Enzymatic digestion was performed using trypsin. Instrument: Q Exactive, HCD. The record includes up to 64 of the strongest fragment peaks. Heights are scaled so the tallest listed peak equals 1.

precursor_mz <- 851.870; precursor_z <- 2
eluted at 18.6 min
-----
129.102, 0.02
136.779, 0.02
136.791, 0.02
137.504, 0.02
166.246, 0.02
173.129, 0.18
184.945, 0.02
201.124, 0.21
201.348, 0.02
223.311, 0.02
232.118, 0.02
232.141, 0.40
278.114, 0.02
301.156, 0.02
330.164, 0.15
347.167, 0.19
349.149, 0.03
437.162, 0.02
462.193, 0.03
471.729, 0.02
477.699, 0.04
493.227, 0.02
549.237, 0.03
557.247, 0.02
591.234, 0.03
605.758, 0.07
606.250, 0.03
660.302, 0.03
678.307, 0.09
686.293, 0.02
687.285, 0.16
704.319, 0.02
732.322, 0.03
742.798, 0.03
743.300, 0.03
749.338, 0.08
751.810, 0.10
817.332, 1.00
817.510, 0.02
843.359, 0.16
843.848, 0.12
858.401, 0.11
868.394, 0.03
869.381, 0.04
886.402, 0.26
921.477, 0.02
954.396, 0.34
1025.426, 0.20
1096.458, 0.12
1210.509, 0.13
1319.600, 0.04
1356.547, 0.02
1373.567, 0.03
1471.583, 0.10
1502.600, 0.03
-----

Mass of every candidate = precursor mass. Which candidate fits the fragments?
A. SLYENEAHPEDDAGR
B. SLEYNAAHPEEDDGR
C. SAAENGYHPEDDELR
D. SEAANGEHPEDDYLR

SLEYNAAHPEEDDGR (B). b and y ions with a match: 9 for A, 23 for B, 0 for C and 0 for D.

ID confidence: 0.99
Labelled peaks:
232.141	y2 +GR
347.167	y3 +D
462.193	y4 +D
591.234	y5 +E
817.332	y7 +PE
954.396	y8 +H
477.699	y8++
1025.426	y9 +A
1096.458	y10 +A
1210.509	y11 +N
605.758	y11++
1373.567	y12 +Y
687.285	y12++
1502.600	y13 +E
751.810	y13++
201.124	b2 +SL
330.164	b3 +E
493.227	b4 +Y
678.307	b6 +NA
749.338	b7 +A
886.402	b8 +H
1356.547	b12
1471.583	b13 +D
742.798	y13-H2O++
743.300	y13-NH3++
660.302	b6-H2O
732.322	b7-NH3
868.394	b8-H2O
869.381	b8-NH3
173.129	a2
843.359	precursor-NH3++
278.114	int YN
349.149	int YNA